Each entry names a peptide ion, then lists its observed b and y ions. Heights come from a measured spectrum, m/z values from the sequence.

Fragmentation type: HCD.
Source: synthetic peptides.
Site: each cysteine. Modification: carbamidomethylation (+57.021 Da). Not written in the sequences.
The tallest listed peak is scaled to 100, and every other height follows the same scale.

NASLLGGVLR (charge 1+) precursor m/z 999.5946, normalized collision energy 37
(175.119, 100) [y1]
(186.087, 77) [b2]
(273.119, 47) [b3]
(288.203, 11) [y2]
(386.203, 24) [b4]
(387.271, 6) [y3]
(444.293, 12) [y4]
(499.287, 13) [b5]
(501.314, 17) [y5]
(556.309, 4) [b6]
(613.330, 10) [b7]
(614.398, 12) [y6]
(712.399, 5) [b8]
(727.482, 7) [y7]
(814.515, 7) [y8]
(885.552, 5) [y9]

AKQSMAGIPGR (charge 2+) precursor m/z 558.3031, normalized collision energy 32
(175.119, 18) [y1]
(200.139, 46) [b2]
(232.140, 3) [y2]
(328.198, 28) [b3]
(329.193, 65) [y3]
(415.230, 6) [b4]
(442.277, 6) [y4]
(458.737, 4) [y9^2]
(499.299, 43) [y5]
(522.785, 23) [y10^2]
(546.270, 7) [b5]
(570.336, 54) [y6]
(617.308, 5) [b6]
(701.376, 35) [y7]
(787.413, 7) [b8]
(788.408, 100) [y8]
(916.467, 89) [y9]

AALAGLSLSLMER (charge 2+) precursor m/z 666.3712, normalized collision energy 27
(143.081, 6) [b2]
(175.119, 4) [y1]
(256.166, 57) [b3]
(327.203, 14) [b4]
(384.224, 22) [b5]
(435.202, 13) [y3]
(497.308, 10) [b6]
(548.286, 8) [y4]
(635.318, 41) [y5]
(748.402, 31) [y6]
(835.434, 91) [y7]
(948.518, 27) [y8]
(1005.540, 100) [y9]
(1076.577, 67) [y10]

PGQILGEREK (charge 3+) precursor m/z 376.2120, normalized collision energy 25
(147.113, 5) [y1]
(155.081, 7) [b2]
(216.632, 3) [y3^2]
(276.155, 1) [y2]
(281.153, 1) [y4^2]
(283.140, 45) [b3]
(309.664, 9) [y5^2]
(366.206, 12) [y6^2]
(396.224, 49) [b4]
(422.748, 10) [y7^2]
(426.240, 1) [b8^2]
(432.257, 6) [y3]
(486.777, 5) [y8^2]
(490.762, 4) [b9^2]
(509.308, 1) [b5]
(515.288, 64) [y9^2]
(561.299, 7) [y4]
(566.330, 1) [b6]
(618.321, 100) [y5]
(695.372, 1) [b7]
(731.405, 30) [y6]
(844.489, 10) [y7]

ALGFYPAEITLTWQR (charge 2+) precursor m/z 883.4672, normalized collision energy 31
(175.119, 6) [y1]
(185.128, 21) [b2]
(242.150, 39) [b3]
(303.178, 11) [y2]
(389.218, 22) [b4]
(489.257, 7) [y3]
(552.282, 6) [b5]
(559.304, 1) [y9^2]
(590.305, 12) [y4]
(607.830, 17) [y10^2]
(649.334, 1) [b6]
(689.362, 10) [y11^2]
(703.389, 7) [y5]
(720.372, 1) [b7]
(804.436, 18) [y6]
(849.414, 1) [b8]
(917.520, 12) [y7]
(962.498, 1) [b9]
(1046.563, 9) [y8]
(1117.600, 9) [y9]
(1214.653, 100) [y10]
(1377.716, 15) [y11]
(1524.785, 1) [y12]
(1581.806, 2) [y13]

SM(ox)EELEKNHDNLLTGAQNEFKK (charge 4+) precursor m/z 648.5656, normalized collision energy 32
(147.113, 42) [y1]
(235.075, 85) [b2]
(275.208, 35) [y2]
(333.184, 9) [y5^2]
(364.117, 33) [b3]
(397.214, 8) [y6^2]
(422.276, 43) [y3]
(432.732, 17) [y7^2]
(448.523, 17) [b11^3]
(461.243, 42) [y8^2]
(486.217, 8) [b12^3]
(493.160, 29) [b4]
(511.767, 48) [y9^2]
(538.946, 8) [y14^3]
(551.319, 29) [y4]
(557.595, 6) [b14^3]
(557.745, 4) [b9^2]
(568.309, 15) [y10^2]
(576.960, 8) [y15^3]
(606.244, 12) [b5]
(615.259, 22) [b10^2]
(619.659, 7) [y16^3]
(662.673, 10) [y17^3]
(665.362, 99) [y5]
(672.280, 79) [b11^2]
(681.872, 10) [y12^2]
(700.367, 13) [y18^3]
(728.822, 90) [b12^2]
(735.287, 5) [b6]
(739.386, 17) [y13^2]
(743.382, 14) [y19^3]
(785.364, 23) [b13^2]
(786.396, 56) [y20^3]
(793.420, 45) [y6]
(807.915, 8) [y14^2]
(899.917, 11) [b16^2]
(921.479, 76) [y8]
(928.984, 6) [y16^2]
(1022.527, 100) [y9]
(1135.611, 15) [y10]

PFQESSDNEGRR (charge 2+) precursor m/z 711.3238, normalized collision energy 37
(175.119, 100) [y1]
(245.128, 80) [b2]
(331.220, 5) [y2]
(373.187, 65) [b3]
(388.242, 37) [y3]
(417.197, 5) [y7^2]
(460.713, 32) [y8^2]
(502.230, 31) [b4]
(517.284, 6) [y4]
(525.234, 6) [y9^2]
(589.262, 32) [b5]
(589.263, 32) [y10^2]
(631.327, 62) [y5]
(662.797, 75) [y11^2]
(791.321, 18) [b7]
(833.386, 9) [y7]
(920.418, 18) [y8]
(1049.461, 16) [y9]
(1177.519, 11) [y10]
(1247.529, 17) [b11]
(1324.588, 7) [y11]

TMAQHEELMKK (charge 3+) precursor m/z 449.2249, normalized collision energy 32
(147.113, 33) [y1]
(233.095, 16) [b2]
(275.208, 20) [y2]
(304.133, 1) [b3]
(406.248, 11) [y3]
(457.742, 60) [y7^2]
(519.332, 9) [y4]
(521.771, 7) [y8^2]
(557.290, 100) [y9^2]
(569.250, 1) [b5]
(622.810, 40) [y10^2]
(648.375, 13) [y5]
(698.293, 1) [b6]
(777.417, 28) [y6]
(827.335, 1) [b7]
(914.476, 44) [y7]
(940.419, 1) [b8]
(1042.535, 1) [y8]